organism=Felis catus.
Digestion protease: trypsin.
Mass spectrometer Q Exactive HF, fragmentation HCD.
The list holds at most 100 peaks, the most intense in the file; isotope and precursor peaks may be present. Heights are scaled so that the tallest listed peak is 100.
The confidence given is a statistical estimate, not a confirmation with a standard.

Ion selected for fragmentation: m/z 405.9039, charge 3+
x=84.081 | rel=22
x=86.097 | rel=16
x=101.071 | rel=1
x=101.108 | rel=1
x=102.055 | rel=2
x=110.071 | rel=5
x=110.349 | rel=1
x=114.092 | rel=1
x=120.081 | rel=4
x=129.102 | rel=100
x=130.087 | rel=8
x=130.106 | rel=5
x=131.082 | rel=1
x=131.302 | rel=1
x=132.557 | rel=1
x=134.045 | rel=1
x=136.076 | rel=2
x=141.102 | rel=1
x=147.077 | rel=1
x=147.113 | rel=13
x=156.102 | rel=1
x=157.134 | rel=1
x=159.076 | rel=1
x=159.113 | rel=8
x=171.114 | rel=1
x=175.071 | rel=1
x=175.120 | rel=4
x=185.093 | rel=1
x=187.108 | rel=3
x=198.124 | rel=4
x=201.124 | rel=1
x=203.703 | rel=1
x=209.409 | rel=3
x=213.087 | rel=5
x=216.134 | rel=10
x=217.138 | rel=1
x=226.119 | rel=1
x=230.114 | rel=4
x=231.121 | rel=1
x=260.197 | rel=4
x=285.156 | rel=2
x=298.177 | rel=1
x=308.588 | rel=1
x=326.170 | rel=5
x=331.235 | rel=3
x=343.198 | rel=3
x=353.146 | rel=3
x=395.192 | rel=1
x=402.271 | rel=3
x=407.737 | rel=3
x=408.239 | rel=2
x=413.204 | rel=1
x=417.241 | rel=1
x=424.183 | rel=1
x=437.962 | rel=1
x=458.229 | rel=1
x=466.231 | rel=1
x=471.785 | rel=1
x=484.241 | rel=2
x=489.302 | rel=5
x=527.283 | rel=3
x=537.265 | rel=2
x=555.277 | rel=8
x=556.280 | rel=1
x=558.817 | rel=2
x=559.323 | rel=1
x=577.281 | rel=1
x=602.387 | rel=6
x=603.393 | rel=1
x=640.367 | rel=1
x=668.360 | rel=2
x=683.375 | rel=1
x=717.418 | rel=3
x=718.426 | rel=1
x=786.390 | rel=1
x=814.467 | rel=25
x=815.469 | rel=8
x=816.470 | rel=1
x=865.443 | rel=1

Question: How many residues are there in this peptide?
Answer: Its length is 12 residues.

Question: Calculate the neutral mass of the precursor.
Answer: 1214.690 Da, the result of (m/z minus 1.00728) times 3.

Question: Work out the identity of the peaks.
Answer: y1 +K (147.113); y2 +L (260.197); y3 +A (331.235); y4 +A (402.271); y5 +S (489.302); y6 +L (602.387); y7 +D (717.418); y8 +P (814.467); y8++ (407.737); y9++ +K (471.785); y11++ +SS (558.817); b2 +VS (187.108); y1-H2O (129.102); y1-NH3 (130.087); a2 (159.113); internal SAA (230.114); internal PDL (326.170); internal LSAA (343.198); internal PDLS (413.204); internal PDLSA (484.241); internal PDLSAA (555.277); K-NH3 immonium (84.081); L/I immonium (86.097); K immonium (101.108); y1-H2O M+1 (130.106); y8++ M+1 (408.239); internal PDLSAA M+1 (556.280); y11++ M+1 (559.323); y6 M+1 (603.393); y7 M+1 (718.426); y8 M+1 (815.469); y8 M+2 (816.470)

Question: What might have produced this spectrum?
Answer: VSSKPDLSAALK
ID confidence: 99%

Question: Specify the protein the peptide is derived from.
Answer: Neurofilament light polypeptide (NEFL, A0ABI7YWN3), residues 270 to 281.

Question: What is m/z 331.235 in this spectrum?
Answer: m/z 331.235, ion y3, the last 3 residues (ALK), charge 1+.

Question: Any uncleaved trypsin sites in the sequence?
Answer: None.